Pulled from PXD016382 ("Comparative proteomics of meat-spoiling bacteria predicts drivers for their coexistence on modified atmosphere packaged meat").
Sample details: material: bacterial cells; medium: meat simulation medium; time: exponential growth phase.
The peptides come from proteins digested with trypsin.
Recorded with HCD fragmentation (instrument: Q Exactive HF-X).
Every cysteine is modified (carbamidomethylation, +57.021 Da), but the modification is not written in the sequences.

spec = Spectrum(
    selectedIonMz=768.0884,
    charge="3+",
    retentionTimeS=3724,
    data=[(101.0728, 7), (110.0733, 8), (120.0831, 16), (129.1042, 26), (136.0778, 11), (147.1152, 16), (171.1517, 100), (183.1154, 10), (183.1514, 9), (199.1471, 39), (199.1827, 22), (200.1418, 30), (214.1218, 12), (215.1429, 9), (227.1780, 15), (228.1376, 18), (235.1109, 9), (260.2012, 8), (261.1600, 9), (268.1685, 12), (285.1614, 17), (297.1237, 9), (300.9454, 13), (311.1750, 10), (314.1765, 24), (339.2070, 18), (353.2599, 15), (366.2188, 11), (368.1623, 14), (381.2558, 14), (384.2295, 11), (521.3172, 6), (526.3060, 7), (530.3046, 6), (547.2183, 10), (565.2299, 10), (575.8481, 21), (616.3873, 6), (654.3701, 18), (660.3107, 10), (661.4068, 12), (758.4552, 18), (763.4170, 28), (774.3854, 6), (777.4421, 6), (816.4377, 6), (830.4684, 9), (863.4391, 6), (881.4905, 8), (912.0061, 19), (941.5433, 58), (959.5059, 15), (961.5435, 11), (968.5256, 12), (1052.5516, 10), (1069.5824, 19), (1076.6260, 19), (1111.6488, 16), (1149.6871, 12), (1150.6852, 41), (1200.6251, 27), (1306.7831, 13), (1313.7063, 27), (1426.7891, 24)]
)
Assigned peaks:
110.0733	H immonium
120.0831	F immonium
129.1042	y1-18
147.1152	y1
171.1517	a2
199.1471	b2
260.2012	y2
285.1614	int(NIG)
314.1765	b3
384.2295	y7^2+
526.3060	y4
654.3701	y6
881.4905	y8
968.5256	y9
1052.5516	y19^2+
1069.5824	y10
1200.6251	y11
1313.7063	y12
1426.7891	y13
Assignment: VVDFSNTIIIMTSNIGAHEIK
Chance of being right: 99%
Other candidates: none close
PTMs: none
Share of listed intensity explained: 39%
Precursor neutral mass: 2301.243 Da
Residues the ladder does not order: F4-I8, G16-A17, H18-E19